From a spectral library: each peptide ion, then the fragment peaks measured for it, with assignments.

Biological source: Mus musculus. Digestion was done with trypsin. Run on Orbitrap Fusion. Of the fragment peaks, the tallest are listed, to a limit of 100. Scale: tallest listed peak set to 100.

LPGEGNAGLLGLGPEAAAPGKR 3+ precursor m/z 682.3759
171.113 22
173.494 27
175.120 29 y(1)
183.150 18 a(2)
187.147 12
197.130 14
199.182 19
200.142 12
215.140 24
227.176 16
231.044 18
233.166 12
261.160 17
309.159 13
344.129 36
362.140 25
384.796 12
448.756 30 y(9) 2+
457.291 29 y(4)
477.268 17 y(10) 2+
479.187 13
546.270 14
563.300 27
565.269 11
599.369 30 y(6)
599.819 18
610.827 17
617.012 17
621.601 16
627.275 20
629.292 19
639.362 12
647.829 13
648.834 36
653.423 14
668.342 22 a(8)
670.406 24 y(7)
672.838 20
677.345 28
696.341 21 b(8)
708.358 13
748.383 54
764.405 35
781.419 26
794.343 29
799.440 18 y(8)
809.425 31 b(9)
819.419 81
820.945 18
821.403 32
866.433 19
876.438 14
890.457 100
896.507 47 y(9)
922.482 19
953.526 59 y(10)
977.520 14
978.473 17
979.513 30 b(11)
1003.538 61
1092.620 19 b(12)
1121.533 30
1123.632 21 y(12)
Confidence: confident, 99%

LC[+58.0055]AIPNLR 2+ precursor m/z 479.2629
101.071 2
102.055 3
104.053 2
110.072 4
112.088 2 immonium R-NH3
120.081 15
122.691 2
129.068 2
129.102 15
130.050 2
130.065 2
130.087 5
134.027 9
136.076 16
143.118 2
144.103 3
146.751 2
146.765 2
147.113 7
155.082 3
157.134 9 int(AI-CO)
159.092 2
159.827 2
160.062 2
171.114 4
173.129 32
173.497 2
175.119 22 y(1)
181.060 2
183.113 12
183.150 2
185.129 8 int(AI)
185.166 5
187.144 4
194.081 2
197.130 4
197.167 2
199.072 2
199.181 3
201.124 10
202.090 6
209.129 3
212.105 7 int(PN)
215.139 5
226.121 2
228.135 2 int(NL)
232.140 4
233.060 6 int(C[+58.0055]A)
241.398 2
242.153 2
244.167 5
247.112 51 a(2)
250.155 3 y(4) 2+
251.103 6
254.151 23
271.177 3 y(2)-NH3
274.189 3
275.107 29 b(2)
284.129 3
288.204 5 y(2)
318.155 3
325.188 2 int(IPN)
327.831 2
330.182 5
346.145 26 b(3)
397.208 3
431.235 3
482.275 17 y(4)-NH3
499.302 100 y(4)
515.335 9
516.331 3
562.307 3
575.330 3
612.386 17 y(5)
628.418 8
658.356 13
659.359 20
660.353 6
678.394 6
679.384 3
683.424 74 y(6)
730.450 4
731.409 3
757.460 22
787.473 4
844.440 35 y(7)
Confidence: confident, 99%

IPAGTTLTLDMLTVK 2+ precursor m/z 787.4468
136.076 43
136.221 10
140.264 10
141.104 14
147.114 30 y(1)
169.099 15
171.115 13
173.494 60
175.121 19
183.151 18 a(2)
201.126 15
211.146 32 b(2)
226.120 25 int(PAG)
250.121 100
269.808 14
270.184 30
278.116 66
282.183 15 b(3)
327.169 22 int(PAGT)
347.231 18 y(3)
391.202 79
441.251 20
554.334 22
668.416 26
700.373 15
721.910 38 y(14)-H2O 2+
730.910 96 y(14) 2+
819.476 23 y(7)
820.376 27
820.715 20
839.471 18
840.479 19
906.423 15
920.515 42 y(8)
954.504 23
1004.498 24
1005.502 51
1033.595 32 y(9)
1083.545 41
1104.539 19
1134.650 33 y(10)
1182.613 65
1292.719 55 y(12)
1295.696 37
1363.755 58 y(13)
1460.842 17
Confidence: confident, 99%

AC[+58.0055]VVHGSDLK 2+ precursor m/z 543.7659
103.714 5
108.284 6
110.072 32 immonium H
118.754 6
123.359 7
127.088 8
129.067 7
129.103 100 y(1)-H2O
130.087 27 y(1)-NH3
136.077 14
136.105 7
137.754 7
141.067 12
147.114 61 y(1)
147.320 7
155.082 31
157.136 7
167.045 9
169.061 14
169.135 15
173.093 41
175.120 24
187.073 11
187.110 9
194.083 17
197.129 16
201.088 98
201.124 11
205.065 25 a(2)
213.087 9
216.099 25
227.104 12
229.119 15
233.061 51 b(2)
240.135 22
242.188 10 y(2)-H2O
244.096 13
244.167 28
254.152 10
258.110 10
260.199 77 y(2)
294.149 10
298.104 9
298.141 12
302.104 14
314.174 13
328.675 13 y(6) 2+
332.130 40 b(3)
340.159 10
344.148 85
381.141 12
397.150 32 int(HGSD)
398.168 15
405.623 10
418.619 11
435.645 65
450.651 38
472.253 14
473.290 13
480.904 13
484.242 12
488.754 19
496.223 17
501.267 12 y(5)-H2O
519.283 44 y(5)
529.272 16
568.255 19 b(5)
584.316 10
586.825 20
595.288 13
601.347 25
612.308 13
615.328 39
626.304 11
643.299 24
656.345 76 y(6)
703.321 19
729.408 17
730.397 15
755.409 36 y(7)
809.334 12 b(8)-H2O
827.341 60 b(8)
830.391 18
854.476 14 y(8)
976.498 39
Confidence: confident, 99%